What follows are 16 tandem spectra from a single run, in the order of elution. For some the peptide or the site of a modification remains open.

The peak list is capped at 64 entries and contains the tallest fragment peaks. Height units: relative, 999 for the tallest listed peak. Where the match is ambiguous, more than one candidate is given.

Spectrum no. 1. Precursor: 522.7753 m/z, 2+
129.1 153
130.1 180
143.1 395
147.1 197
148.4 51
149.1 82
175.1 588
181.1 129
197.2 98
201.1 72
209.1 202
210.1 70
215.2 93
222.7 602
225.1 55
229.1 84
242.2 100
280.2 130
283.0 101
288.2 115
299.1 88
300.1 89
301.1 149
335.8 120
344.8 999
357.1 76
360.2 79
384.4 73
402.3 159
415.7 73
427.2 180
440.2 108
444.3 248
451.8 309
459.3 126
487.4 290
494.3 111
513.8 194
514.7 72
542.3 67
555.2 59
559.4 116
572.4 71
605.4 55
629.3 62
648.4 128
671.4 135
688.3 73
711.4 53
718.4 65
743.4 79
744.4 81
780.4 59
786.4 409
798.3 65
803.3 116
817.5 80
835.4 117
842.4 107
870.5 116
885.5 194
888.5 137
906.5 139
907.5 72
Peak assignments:
y(1) 175.1
y(3) 444.3
y(4) 559.4
y(4)^2+ 280.2
y(5) 688.3
y(5)^2+ 344.8
y(6) 803.3
y(6)^2+ 402.3
y(7)^2+ 451.8
y(8)^2+ 487.4
b(2) 143.1
b(3) 242.2
b(4) 357.1
b(8) 870.5
y(4)-NH3 542.3
y(5)-NH3 671.4
y(6)-NH3 786.4
y(7)-NH3 885.5
p-H2O^2+ 513.8
Rank 1: AAVDEDIRR - 99%
Bonds covered: 7 of 8

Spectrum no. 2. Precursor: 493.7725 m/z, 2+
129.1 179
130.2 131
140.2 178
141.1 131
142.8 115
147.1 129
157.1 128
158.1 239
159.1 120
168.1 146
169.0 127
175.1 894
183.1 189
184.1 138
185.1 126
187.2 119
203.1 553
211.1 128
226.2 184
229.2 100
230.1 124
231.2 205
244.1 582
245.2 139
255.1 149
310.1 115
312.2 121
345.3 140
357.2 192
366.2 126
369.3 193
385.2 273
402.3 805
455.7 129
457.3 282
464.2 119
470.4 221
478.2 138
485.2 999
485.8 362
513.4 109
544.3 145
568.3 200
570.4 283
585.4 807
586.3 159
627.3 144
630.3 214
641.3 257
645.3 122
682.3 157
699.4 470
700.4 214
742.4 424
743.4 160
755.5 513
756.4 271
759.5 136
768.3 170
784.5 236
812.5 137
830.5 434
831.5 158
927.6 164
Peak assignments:
y(1) 175.1
y(3) 402.3
y(5) 630.3
y(6) 759.5
y(7) 830.5
b(3) 357.2
b(4) 470.4
b(5) 585.4
b(6) 699.4
b(7) 812.5
y(6)-NH3 742.4
b(2)-NH3 211.1
b(5)-NH3 568.3
b(6)-NH3 682.3
a(1) 129.1
p-H2O^2+ 485.2
b(5) iso1 586.3
b(6) iso1 700.4
y(6)-NH3 iso1 743.4
y(7) iso1 831.5
Rank 1: RAEIDNIR - 99%
Bonds covered: 7 of 7

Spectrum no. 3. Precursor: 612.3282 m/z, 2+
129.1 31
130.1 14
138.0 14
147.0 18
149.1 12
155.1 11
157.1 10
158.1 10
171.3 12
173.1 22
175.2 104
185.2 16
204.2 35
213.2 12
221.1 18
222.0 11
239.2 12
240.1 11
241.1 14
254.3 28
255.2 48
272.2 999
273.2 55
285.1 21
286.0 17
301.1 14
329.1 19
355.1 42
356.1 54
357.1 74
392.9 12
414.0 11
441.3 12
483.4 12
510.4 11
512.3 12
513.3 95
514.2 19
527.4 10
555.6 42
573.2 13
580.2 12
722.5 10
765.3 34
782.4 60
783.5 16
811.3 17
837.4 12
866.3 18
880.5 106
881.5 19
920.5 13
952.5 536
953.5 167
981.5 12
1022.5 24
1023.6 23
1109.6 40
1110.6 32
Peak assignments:
y(1) 175.2
y(2) 272.2
b(10) 952.5
y(2)-H2O 254.3
y(2)-NH3 255.2
b(10) iso1 953.5
Rank 1: VAPGDGALRDPR - 65%

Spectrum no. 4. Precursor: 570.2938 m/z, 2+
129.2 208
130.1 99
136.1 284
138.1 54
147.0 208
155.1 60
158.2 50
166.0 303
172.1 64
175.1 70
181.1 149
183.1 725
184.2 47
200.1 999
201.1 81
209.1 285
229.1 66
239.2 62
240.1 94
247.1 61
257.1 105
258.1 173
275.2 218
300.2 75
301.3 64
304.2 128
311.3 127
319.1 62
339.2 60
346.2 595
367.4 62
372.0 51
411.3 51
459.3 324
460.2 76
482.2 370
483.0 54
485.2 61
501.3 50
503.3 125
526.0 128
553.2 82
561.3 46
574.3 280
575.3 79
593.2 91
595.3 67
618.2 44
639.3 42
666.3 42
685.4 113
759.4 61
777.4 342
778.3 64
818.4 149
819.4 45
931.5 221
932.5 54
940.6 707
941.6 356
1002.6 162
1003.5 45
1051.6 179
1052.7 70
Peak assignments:
y(1) 147.0
y(2) 275.2
y(3) 346.2
y(8) 931.5
y(9) 1002.6
b(2) 209.1
b(6) 666.3
y(1)-H2O 129.2
y(2)-H2O 257.1
y(2)-NH3 258.1
a(2) 181.1
p-H2O^2+ 561.3
y(8) iso1 932.5
y(9) iso1 1003.5
Rank 1: HAEAQEQAKK - 85%
Bonds covered: 6 of 9

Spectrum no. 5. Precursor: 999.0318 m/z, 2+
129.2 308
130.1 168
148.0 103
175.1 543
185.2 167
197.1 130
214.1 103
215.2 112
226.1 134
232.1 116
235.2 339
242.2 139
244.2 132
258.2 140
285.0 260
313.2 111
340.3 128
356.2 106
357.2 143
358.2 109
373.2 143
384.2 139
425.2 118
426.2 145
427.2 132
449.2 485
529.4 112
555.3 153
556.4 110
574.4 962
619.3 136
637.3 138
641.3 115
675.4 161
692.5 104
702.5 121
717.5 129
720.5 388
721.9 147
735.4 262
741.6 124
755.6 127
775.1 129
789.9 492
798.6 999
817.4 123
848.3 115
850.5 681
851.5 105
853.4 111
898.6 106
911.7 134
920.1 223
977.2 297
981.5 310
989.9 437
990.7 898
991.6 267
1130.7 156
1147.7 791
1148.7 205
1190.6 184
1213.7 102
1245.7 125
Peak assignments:
y(1) 175.1
y(6) 720.5
y(10) 1147.7
y(10)^2+ 574.4
y(14)^2+ 798.6
y(17)^2+ 920.1
b(8) 735.4
b(9) 850.5
y(11)-NH3 1245.7
b(5)-H2O 384.2
p-H2O^2+ 989.9
b(9) iso1 851.5
y(10) iso1 1148.7
Rank 1: SAGSVPHVDGLTRPTYALR - 90%
Bonds covered: 6 of 18

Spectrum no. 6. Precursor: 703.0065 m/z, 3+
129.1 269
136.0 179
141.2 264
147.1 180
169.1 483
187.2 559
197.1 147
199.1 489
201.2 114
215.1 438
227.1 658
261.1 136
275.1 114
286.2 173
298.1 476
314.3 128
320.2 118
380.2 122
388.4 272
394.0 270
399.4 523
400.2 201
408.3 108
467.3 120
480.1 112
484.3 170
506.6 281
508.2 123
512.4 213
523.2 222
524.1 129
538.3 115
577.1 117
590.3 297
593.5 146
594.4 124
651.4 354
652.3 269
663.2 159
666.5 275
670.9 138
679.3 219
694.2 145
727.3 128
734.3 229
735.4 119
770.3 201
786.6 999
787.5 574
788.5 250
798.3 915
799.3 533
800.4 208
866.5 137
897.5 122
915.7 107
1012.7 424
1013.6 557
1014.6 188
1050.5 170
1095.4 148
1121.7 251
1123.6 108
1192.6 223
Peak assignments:
y(6) 727.3
y(7) 798.3
b(2) 187.2
b(14)^2+ 734.3
b(2)-H2O 169.1
immonium Y 136.0
y(7) iso1 799.3
Rank 1: ADDSTLVLTDDYASTRHAR - 50%

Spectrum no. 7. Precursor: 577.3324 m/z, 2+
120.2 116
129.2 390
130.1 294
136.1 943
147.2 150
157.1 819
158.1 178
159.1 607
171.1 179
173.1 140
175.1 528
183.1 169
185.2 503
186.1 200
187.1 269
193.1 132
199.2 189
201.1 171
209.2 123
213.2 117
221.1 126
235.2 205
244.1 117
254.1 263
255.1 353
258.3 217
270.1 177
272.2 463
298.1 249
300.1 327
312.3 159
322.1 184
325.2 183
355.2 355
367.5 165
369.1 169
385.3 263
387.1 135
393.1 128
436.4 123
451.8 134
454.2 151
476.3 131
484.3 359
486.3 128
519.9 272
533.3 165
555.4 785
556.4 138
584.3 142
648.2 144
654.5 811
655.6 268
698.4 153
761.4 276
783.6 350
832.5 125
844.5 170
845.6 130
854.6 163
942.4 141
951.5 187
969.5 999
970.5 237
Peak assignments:
y(1) 175.1
y(4) 486.3
y(1)-H2O 157.1
y(3)-H2O 355.2
Rank 1: EELPAQLVVR - 25%; else LPSGSRRAGPR - 10%

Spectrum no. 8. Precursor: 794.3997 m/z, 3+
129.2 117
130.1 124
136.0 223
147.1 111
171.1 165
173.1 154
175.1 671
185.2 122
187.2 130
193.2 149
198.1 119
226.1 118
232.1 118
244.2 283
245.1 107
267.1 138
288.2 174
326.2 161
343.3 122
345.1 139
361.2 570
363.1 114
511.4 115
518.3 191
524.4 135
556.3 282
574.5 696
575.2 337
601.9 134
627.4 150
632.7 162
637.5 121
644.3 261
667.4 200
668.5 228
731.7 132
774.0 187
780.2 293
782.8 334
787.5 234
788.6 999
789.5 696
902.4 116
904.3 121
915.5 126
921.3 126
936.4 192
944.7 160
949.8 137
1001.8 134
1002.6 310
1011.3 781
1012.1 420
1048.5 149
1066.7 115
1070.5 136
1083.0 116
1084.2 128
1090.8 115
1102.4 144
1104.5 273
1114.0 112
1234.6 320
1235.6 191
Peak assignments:
y(1) 175.1
y(3) 361.2
y(6) 644.3
y(10)^2+ 574.5
y(12)^2+ 667.4
b(3) 363.1
b(9) 1048.5
b(11) 1234.6
b(18)^2+ 1011.3
b(20)^2+ 1104.5
y(2)-H2O 244.2
y(3)-H2O 343.3
y(6)-NH3 627.4
b(2)-H2O 198.1
b(3)-H2O 345.1
b(8)-NH3 902.4
b(17)-H2O^2+ 944.7
b(5)-NH3 or y(9)^2+ 518.3
p-H2O^3+ 788.6
b(11) iso1 1235.6
Rank 1: QSFATIRDEADLSRFPADVSR - 90%
Bonds covered: 6 of 20

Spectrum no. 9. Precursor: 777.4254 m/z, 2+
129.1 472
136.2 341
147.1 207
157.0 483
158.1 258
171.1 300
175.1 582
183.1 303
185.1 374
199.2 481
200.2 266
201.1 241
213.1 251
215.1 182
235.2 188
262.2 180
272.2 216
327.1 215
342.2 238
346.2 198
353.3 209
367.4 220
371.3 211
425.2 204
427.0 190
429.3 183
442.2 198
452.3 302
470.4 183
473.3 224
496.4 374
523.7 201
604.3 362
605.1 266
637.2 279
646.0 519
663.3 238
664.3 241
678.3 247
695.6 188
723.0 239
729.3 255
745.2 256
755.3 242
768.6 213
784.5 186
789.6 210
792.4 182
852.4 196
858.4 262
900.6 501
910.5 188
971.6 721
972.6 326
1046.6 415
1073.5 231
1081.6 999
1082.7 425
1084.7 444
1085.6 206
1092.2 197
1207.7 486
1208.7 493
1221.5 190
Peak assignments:
y(1) 175.1
y(8) 900.6
y(9) 971.6
y(10) 1084.7
b(2) 213.1
b(4) 371.3
b(5) 470.4
y(1)-H2O 157.0
b(4)-H2O 353.3
b(5)-H2O 452.3
a(2) 185.1
p-H2O^2+ 768.6
y(9) iso1 972.6
y(10) iso1 1085.6
Rank 1: PDGTVLAGHSFAILR - 90%
Bonds covered: 6 of 14

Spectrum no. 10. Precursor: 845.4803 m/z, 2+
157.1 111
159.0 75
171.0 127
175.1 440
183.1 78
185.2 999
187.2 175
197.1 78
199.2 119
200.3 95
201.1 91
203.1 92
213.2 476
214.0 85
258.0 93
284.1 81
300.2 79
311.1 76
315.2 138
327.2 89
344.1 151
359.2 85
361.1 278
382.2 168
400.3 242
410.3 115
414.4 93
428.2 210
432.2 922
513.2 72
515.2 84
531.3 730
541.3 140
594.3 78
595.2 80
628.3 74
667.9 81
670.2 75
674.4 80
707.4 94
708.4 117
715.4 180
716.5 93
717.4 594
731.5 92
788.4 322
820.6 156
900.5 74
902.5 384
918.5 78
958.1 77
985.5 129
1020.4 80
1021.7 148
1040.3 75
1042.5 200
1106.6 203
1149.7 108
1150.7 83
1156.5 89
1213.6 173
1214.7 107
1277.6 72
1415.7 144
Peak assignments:
y(4) 400.3
y(6) 594.3
y(7) 707.4
y(8) 820.6
y(11) 1149.7
b(2) 171.0
b(5) 428.2
b(6) 541.3
b(7) 670.2
y(4)-H2O 382.2
b(5)-H2O 410.3
a(6) 513.2
y(11) iso1 1150.7
Rank 1: IGAGEIETVLLGHPGVK - 90%
Bonds covered: 8 of 16

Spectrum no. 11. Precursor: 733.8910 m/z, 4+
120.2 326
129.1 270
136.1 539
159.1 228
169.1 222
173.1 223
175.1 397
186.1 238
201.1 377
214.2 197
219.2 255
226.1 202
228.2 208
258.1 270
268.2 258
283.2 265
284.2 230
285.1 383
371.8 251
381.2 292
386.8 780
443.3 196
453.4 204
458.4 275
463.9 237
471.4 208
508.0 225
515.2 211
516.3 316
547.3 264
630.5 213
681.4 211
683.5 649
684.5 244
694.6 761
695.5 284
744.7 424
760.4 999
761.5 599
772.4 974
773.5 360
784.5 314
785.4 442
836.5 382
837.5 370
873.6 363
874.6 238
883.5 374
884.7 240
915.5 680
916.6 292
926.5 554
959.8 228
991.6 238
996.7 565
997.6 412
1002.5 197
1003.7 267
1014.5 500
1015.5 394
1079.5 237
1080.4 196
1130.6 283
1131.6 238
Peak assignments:
y(1) 175.1
y(5) 516.3
y(7) 760.4
y(8) 873.6
y(9) 1002.5
y(11) 1130.6
y(12)^2+ 630.5
y(14)^2+ 694.6
y(17)^2+ 836.5
y(19)^2+ 959.8
b(8) 784.5
b(9) 915.5
b(9)^2+ 458.4
b(10) 1014.5
b(10)^2+ 508.0
y(2)-H2O 285.1
b(3)-H2O 268.2
a(3) 258.1
immonium F 120.2
y(7) iso1 761.5
y(8) iso1 874.6
b(9) iso1 916.6
b(10) iso1 1015.5
y(11) iso1 1131.6
Rank 1: VADKIEAGMVFVNAVGAEGAELPFGGVKR isolated at M+1 - 90%
Bonds covered: 12 of 28

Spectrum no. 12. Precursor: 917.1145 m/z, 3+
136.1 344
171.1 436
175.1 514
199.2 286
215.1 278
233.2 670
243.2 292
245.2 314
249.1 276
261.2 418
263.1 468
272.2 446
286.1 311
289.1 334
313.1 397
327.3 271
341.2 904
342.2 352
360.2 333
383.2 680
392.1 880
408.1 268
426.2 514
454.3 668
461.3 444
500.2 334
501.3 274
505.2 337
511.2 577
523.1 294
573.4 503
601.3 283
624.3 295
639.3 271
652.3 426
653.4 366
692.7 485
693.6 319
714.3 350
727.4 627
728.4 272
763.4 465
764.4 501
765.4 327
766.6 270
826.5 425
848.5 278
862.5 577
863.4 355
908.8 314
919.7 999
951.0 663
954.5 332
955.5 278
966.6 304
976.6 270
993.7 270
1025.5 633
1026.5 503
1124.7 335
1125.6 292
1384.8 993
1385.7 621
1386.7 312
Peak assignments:
y(1) 175.1
y(4) 511.2
y(6) 727.4
y(7) 826.5
y(8) 954.5
y(9) 1025.5
y(10) 1124.7
y(12) 1384.8
y(12)^2+ 692.7
y(13)^3+ 500.2
y(17)^2+ 919.7
b(2) 261.2
b(3) 408.1
b(4) 523.1
b(5) 652.3
b(2)-H2O 243.2
a(2) 233.2
a(5) 624.3
immonium Y 136.1
y(6) iso1 728.4
y(9) iso1 1026.5
y(10) iso1 1125.6
y(12) iso1 1385.7
Rank 1: FIM(+15.99)DEIFPGGELPYVAQVSEHAQR - 99%
Bonds covered: 14 of 23

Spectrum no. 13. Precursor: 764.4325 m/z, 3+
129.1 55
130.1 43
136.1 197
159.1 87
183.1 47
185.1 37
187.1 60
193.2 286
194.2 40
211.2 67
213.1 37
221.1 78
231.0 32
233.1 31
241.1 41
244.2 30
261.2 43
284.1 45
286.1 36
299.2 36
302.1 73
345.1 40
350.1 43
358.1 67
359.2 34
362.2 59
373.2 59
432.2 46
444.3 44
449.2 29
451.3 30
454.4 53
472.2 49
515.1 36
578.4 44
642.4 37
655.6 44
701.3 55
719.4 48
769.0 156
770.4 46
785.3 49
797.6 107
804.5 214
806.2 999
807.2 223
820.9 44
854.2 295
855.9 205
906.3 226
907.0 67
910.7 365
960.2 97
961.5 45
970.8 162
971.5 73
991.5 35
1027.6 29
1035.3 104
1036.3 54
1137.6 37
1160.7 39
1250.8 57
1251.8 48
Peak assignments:
y(8) 770.4
y(15)^2+ 719.4
y(16)^2+ 769.0
y(17)^2+ 804.5
y(18)^2+ 854.2
y(19)^2+ 910.7
y(20)^2+ 960.2
b(2) 187.1
b(3) 302.1
b(4) 373.2
b(5) 472.2
b(3)-H2O 284.1
a(2) 159.1
Rank 1: GEDAVLVAVQAALAGRPGVLTGAR - 90%
Bonds covered: 9 of 23

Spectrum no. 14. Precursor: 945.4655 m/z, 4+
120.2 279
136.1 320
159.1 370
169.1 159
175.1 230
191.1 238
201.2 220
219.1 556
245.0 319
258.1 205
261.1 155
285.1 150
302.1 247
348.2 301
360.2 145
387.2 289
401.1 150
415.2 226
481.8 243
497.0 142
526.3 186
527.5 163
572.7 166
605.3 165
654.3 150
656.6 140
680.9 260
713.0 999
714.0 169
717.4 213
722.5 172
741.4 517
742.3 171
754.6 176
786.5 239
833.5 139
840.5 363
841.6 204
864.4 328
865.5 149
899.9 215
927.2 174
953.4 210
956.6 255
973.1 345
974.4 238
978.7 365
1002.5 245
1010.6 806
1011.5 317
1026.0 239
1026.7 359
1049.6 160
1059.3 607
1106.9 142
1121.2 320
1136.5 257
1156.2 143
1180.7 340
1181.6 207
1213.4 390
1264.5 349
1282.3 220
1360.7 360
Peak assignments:
y(1) 175.1
y(7) 717.4
y(8) 864.4
y(13)^2+ 722.5
y(16)^2+ 899.9
y(17)^2+ 956.6
y(22)^2+ 1213.4
y(26)^3+ 978.7
y(27)^3+ 1002.5
y(28)^3+ 1026.0
y(29)^3+ 1059.3
y(30)^3+ 1121.2
b(2) 219.1
b(3) 348.2
b(5) 605.3
b(19)^2+ 1026.7
y(2)-H2O 258.1
y(5)-NH3 526.3
b(2)-H2O 201.2
b(4)-H2O 401.1
a(2) 191.1
immonium W 159.1
y(8) iso1 865.5
Rank 1: FAEAWVAAWNAHDVEAVLAHFHDDVLFSSPVATR - 90%
Bonds covered: 15 of 33

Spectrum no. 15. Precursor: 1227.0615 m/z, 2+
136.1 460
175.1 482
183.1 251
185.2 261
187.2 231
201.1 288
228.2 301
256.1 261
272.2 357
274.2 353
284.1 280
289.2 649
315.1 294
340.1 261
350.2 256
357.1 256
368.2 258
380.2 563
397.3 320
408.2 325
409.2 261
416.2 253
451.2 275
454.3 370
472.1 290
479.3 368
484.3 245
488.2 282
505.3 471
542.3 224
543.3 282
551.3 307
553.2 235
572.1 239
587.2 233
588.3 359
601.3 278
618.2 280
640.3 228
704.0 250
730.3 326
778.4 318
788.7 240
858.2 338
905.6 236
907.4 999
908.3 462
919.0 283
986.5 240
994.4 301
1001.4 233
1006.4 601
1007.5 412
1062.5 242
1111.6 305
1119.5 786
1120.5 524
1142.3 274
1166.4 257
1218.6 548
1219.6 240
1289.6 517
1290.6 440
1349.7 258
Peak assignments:
y(1) 175.1
y(8) 994.4
b(2) 187.2
y(4)-NH3 472.1
b(6)-H2O 587.2
y(17)^2+ or a(9) 1006.4
immonium Y 136.1
Rank 1: EGGPTYWDQAAGLLDWGFAQDR - 35%

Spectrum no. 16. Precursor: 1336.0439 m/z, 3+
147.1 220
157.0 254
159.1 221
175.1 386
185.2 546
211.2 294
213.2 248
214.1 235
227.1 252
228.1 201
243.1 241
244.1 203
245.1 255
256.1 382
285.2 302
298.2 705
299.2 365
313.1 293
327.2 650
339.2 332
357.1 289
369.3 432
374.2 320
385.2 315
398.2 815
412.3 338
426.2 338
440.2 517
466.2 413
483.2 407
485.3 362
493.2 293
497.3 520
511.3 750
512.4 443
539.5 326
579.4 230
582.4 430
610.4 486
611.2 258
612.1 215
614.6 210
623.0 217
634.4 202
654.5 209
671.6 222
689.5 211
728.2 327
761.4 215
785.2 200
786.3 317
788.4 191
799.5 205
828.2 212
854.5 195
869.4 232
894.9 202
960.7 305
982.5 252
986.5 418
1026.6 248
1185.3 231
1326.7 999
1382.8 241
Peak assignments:
y(1) 175.1
y(9) 986.5
y(13) 1382.8
y(19)^3+ 671.6
y(22)^3+ 761.4
y(26)^2+ 1326.7
b(2) 185.2
b(3) 298.2
b(4) 369.3
b(5) 440.2
b(6) 511.3
b(7) 610.4
b(10) 982.5
y(2)-NH3 245.1
b(6)-H2O 493.2
immonium W 159.1
Rank 1: ALLAAAVDQEPFEPVSSAVVSGLKDEPALDILAGWLASR - 90%
Bonds covered: 13 of 38

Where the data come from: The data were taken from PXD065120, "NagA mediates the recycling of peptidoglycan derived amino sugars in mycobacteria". Source species: Mycolicibacterium smegmatis. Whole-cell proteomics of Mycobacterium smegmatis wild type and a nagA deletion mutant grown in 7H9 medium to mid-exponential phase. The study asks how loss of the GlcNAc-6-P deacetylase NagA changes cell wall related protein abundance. Proteolytic enzyme: trypsin. Instrument of acquisition: Orbitrap Fusion. MS2 resolution: low (0.5 m/z tolerance).